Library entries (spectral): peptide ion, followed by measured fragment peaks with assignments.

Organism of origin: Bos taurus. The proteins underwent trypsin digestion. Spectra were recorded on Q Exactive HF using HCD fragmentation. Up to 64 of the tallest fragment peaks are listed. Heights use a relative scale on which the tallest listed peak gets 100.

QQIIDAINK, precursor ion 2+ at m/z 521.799
110.071 -- 23
120.081 -- 42
129.066 -- 6
129.102 -- 30 = y1-H2O
130.050 -- 5
130.087 -- 7 = y1-NH3
146.093 -- 7
147.077 -- 10
147.113 -- 27 = y1
157.133 -- 6
173.128 -- 3
175.119 -- 10
183.113 -- 4
185.129 -- 6
186.123 -- 5
191.118 -- 21
199.108 -- 3
199.180 -- 5
200.139 -- 54
201.123 -- 3
211.119 -- 3
212.102 -- 5
219.112 -- 6
226.119 -- 10
228.134 -- 49
229.120 -- 4
233.165 -- 7
239.114 -- 13 = b2-H2O
240.097 -- 20 = b2-NH3
243.147 -- 3 = y2-H2O
244.129 -- 8 = y2-NH3
257.125 -- 7 = b2
261.156 -- 34 = y2
276.171 -- 12
283.049 -- 4
294.181 -- 100
300.156 -- 10 = int. IDA
304.129 -- 4
325.187 -- 8
342.206 -- 4 = int. IID
352.198 -- 6 = b3-H2O
353.182 -- 9 = b3-NH3
374.241 -- 5 = y3
375.202 -- 12
394.174 -- 4
407.265 -- 4
413.240 -- 8 = int. IIDA
445.277 -- 12 = y4
504.282 -- 22
509.201 -- 6
512.793 -- 14 = p-H2O^2+
560.303 -- 25 = y5
580.308 -- 13 = b5-H2O
608.269 -- 11
641.269 -- 4
651.344 -- 19 = b6-H2O
673.387 -- 24 = y6
721.354 -- 8
740.348 -- 6
764.433 -- 6 = b7-H2O
786.470 -- 15 = y7
849.450 -- 4
878.472 -- 3 = b8-H2O
904.457 -- 4
Certainty: 99%

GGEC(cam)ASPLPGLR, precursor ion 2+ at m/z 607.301
110.071 -- 17
120.081 -- 15
129.102 -- 100
130.085 -- 6
131.117 -- 6
133.042 -- 7 = immonium C(cam)
136.075 -- 7
143.118 -- 11
147.113 -- 11
169.134 -- 9
173.129 -- 6
175.119 -- 34 = y1
183.150 -- 10
187.072 -- 7
197.130 -- 9
201.125 -- 8
204.081 -- 6
211.144 -- 14
214.157 -- 8
215.141 -- 7
222.126 -- 8
225.199 -- 10
234.147 -- 6
239.150 -- 12
240.134 -- 21
242.151 -- 12
244.096 -- 6 = b3
244.168 -- 6
257.160 -- 11
261.122 -- 8
261.158 -- 6
270.110 -- 7
298.176 -- 7 = int. SPL
374.245 -- 6
380.195 -- 7
397.207 -- 10
425.249 -- 13 = y4-NH3
442.279 -- 32 = y4
486.776 -- 7
516.315 -- 7
521.825 -- 9
534.804 -- 6
540.308 -- 9
543.199 -- 6
579.316 -- 6
590.330 -- 7
599.343 -- 8
645.352 -- 11
652.411 -- 69 = y6
717.415 -- 8
739.444 -- 57 = y7
744.424 -- 15
810.486 -- 34 = y8
833.418 -- 7
845.471 -- 62
913.534 -- 28
914.537 -- 57
958.556 -- 89
961.479 -- 7
970.510 -- 15 = y9
972.527 -- 18
973.546 -- 10
1069.578 -- 13
1086.613 -- 53
Certainty: 99%

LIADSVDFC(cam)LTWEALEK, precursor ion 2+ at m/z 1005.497
110.071 -- 5
120.081 -- 7 = immonium F
136.076 -- 5
147.113 -- 9 = y1
159.091 -- 6 = immonium W
170.092 -- 5
175.119 -- 7
183.149 -- 8
185.128 -- 5 = int. IA
187.071 -- 7 = int. AD
187.106 -- 5 = int. SV
199.180 -- 100 = a2
211.143 -- 5
227.175 -- 52 = b2
229.064 -- 4
246.091 -- 6
256.094 -- 9 = int. ADS-H2O
258.144 -- 8 = y2-H2O
267.109 -- 4
272.172 -- 12
274.101 -- 12 = int. ADS
276.156 -- 9 = y2
282.182 -- 5
284.125 -- 5 = int. DSV-H2O
298.213 -- 6 = b3
300.154 -- 9 = int. IAD
302.133 -- 7 = int. DSV
315.165 -- 5
327.168 -- 6
355.161 -- 8
369.175 -- 7
387.184 -- 7
389.240 -- 9 = y3
413.239 -- 6 = b4
417.164 -- 6 = int. DSVD
423.132 -- 5 = int. DFC(cam)
460.276 -- 20 = y4
468.243 -- 6
486.256 -- 5 = y8-H2O^2+
488.202 -- 9
500.270 -- 6 = b5
503.297 -- 6
589.319 -- 14 = y5
601.290 -- 6
775.395 -- 18 = y6
876.448 -- 21 = y7
989.525 -- 14 = y8
1149.559 -- 16 = y9
1150.559 -- 22 = y9 13C
1240.604 -- 5
1296.628 -- 13 = y10
1297.629 -- 21 = y10 13C
1311.633 -- 8
1411.660 -- 23 = y11
1412.657 -- 39 = y11 13C
1414.684 -- 6
1424.717 -- 7
1510.718 -- 6 = y12
1511.723 -- 11
1523.755 -- 6
1598.748 -- 13
1713.785 -- 10
1783.861 -- 6
1784.821 -- 20
Certainty: 99%

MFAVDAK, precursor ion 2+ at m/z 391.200
110.071 -- 15
120.081 -- 20 = immonium F
129.102 -- 10 = y1-H2O
130.086 -- 7 = y1-NH3
136.076 -- 8
147.113 -- 15 = y1
149.024 -- 6
157.134 -- 3
158.093 -- 3
159.076 -- 4
166.061 -- 5
169.134 -- 4
175.120 -- 14
183.114 -- 4
185.131 -- 3
185.165 -- 52
187.145 -- 3
197.129 -- 4
200.139 -- 9 = y2-H2O
201.125 -- 4 = y2-NH3
206.100 -- 5
213.160 -- 8
217.136 -- 3
218.150 -- 12 = y2
223.156 -- 3
226.158 -- 4
228.134 -- 6
239.117 -- 3
242.151 -- 5
244.166 -- 22
249.126 -- 3
251.124 -- 12 = a2
251.153 -- 4
263.142 -- 3
286.142 -- 4
288.203 -- 5
294.183 -- 3
323.208 -- 5
333.177 -- 7 = y3
334.198 -- 10
338.181 -- 3
341.218 -- 100
417.248 -- 3
432.247 -- 3 = y4
440.286 -- 7
442.279 -- 4
447.250 -- 3
451.229 -- 5
502.322 -- 2
503.278 -- 9 = y5
504.316 -- 3
530.330 -- 11
550.337 -- 3
551.321 -- 9
553.314 -- 5
555.312 -- 3
564.317 -- 4
568.345 -- 8
570.336 -- 7
579.354 -- 3
632.364 -- 3
633.366 -- 4
650.351 -- 8 = y6
681.428 -- 5
Certainty: 99%